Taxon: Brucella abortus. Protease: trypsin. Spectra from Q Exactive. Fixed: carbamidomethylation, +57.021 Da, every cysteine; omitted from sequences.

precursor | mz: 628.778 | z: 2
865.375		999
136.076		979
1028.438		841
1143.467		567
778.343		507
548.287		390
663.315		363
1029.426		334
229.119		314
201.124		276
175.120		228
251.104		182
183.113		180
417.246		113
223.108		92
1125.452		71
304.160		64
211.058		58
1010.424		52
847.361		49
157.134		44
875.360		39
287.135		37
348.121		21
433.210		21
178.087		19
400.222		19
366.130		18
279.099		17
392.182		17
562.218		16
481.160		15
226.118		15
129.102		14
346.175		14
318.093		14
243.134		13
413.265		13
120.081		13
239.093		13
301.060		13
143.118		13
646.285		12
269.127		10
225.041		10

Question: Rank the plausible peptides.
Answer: LDYSDDMLER [very strong, 99%]

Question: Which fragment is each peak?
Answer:
865.375 y7
136.076 Imm-Y
1028.438 y8
1143.467 y9
778.343 y6
548.287 y4
663.315 y5
229.119 b2
201.124 a2
175.120 y1
251.104 YS internal
417.246 y3
223.108 YS-CO internal
1125.452 y9-H2O
304.160 y2
1010.424 y8-H2O
847.361 y7-H2O
287.135 y2-NH3
348.121 DYS-H2O internal
400.222 y3-NH3
366.130 DYS internal
279.099 DY internal
392.182 b3
481.160 DYSD internal
318.093 SDD internal
243.134 LE internal
646.285 y5-NH3